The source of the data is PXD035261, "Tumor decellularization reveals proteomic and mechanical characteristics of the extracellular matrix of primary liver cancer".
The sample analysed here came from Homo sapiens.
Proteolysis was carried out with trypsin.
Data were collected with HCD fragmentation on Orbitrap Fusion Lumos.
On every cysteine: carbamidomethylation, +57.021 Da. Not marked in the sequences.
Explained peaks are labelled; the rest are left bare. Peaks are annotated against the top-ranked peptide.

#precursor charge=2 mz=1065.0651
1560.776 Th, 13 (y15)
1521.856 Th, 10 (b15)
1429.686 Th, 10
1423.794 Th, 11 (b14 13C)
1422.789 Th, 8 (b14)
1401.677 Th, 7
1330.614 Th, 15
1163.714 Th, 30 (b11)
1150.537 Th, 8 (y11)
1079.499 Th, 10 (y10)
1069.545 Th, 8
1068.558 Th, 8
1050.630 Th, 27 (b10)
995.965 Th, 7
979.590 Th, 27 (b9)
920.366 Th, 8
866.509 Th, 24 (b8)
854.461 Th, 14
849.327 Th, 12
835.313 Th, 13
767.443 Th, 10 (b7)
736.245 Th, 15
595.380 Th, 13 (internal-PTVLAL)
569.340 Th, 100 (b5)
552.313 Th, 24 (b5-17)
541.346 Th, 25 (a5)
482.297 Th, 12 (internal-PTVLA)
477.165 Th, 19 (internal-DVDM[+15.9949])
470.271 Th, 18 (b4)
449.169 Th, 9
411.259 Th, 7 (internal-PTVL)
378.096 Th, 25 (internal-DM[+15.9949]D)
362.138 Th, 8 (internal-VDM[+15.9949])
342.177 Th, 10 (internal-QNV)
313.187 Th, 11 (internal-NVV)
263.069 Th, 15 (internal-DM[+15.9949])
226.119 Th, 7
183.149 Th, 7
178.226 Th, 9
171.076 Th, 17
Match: KQNVVPTVLALGSDVDM[+15.9949]DVL (prob. 90%)
PTMs: oxidation on M17
Theoretical neutral mass: 2128.1086 Da
Error: +3.3 ppm
Share of listed intensity explained: 74%
Bonds covered: 9 of 19
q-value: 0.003
Cleavage: one end was not made by the enzyme
Residues whose order the peaks leave open: K1-V4, P6-T7, G12-D14, D16-L20